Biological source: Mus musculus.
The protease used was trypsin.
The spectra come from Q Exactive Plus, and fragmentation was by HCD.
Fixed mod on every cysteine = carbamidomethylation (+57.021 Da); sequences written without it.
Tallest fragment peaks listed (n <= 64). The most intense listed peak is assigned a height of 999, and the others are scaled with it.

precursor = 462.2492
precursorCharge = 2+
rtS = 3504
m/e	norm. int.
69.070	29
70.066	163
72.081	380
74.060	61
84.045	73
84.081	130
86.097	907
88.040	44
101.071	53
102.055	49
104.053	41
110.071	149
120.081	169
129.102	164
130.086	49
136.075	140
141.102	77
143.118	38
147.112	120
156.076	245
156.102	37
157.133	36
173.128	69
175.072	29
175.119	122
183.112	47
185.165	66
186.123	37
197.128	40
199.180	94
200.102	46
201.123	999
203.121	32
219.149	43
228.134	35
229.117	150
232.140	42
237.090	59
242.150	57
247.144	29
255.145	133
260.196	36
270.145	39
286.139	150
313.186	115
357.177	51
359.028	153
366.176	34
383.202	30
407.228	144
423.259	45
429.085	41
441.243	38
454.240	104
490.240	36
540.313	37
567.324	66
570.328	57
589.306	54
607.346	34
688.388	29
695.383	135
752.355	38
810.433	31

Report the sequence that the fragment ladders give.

The uncharged mass of the precursor at m/z 462.2492 (2+) is 922.484 Da.

With water plus a proton (19.018) as the starting point, the y ladder from the C-terminus reads:
y1 156.076: +137.058 = H
y2 255.145: +99.069 = V
y3 383.202: +128.057 = Q
y4 454.240: +71.038 = A
y5 567.324: +113.084 = L/I
y 695.383: +128.059 = a gap, perhaps Q, or A + G
Difference between MH+ and the last y ion: 228.11 = a gap, perhaps D + L/I, or E + V, or M + P

The b series is read from the N-terminus and starts from a proton (1.007):
b2 229.117: +228.110 = a gap, perhaps D + L/I, or E + V, or M + P
b3 286.139: +57.022 = G
b4 357.177: +71.038 = A

That gives <gap 228.110>GALAQVH; these steps do not settle the rest. Leu and Ile weigh the same, so both are written L.

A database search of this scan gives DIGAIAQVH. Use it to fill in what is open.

228.110 = DI (calculated 228.111)
Total: 922.487 Da calculated, 922.484 Da from the precursor.

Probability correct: 99%
Matched peaks: 72.081 [imm. V], 84.045 [imm. Q-NH3], 86.097 [imm. L/I], 88.040 [a1], 101.071 [imm. Q], 110.071 [imm. H], 156.076 [y1], 200.102 [int AQ], 201.123 [a2], 228.134 [int QV], 229.117 [b2], 242.150 [int IGA], 255.145 [y2], 286.139 [b3], 313.186 [int IAQ], 357.177 [b4], 366.176 [y3-NH3], 383.202 [y3], 454.240 [y4], 567.324 [y5], 695.383 [y7]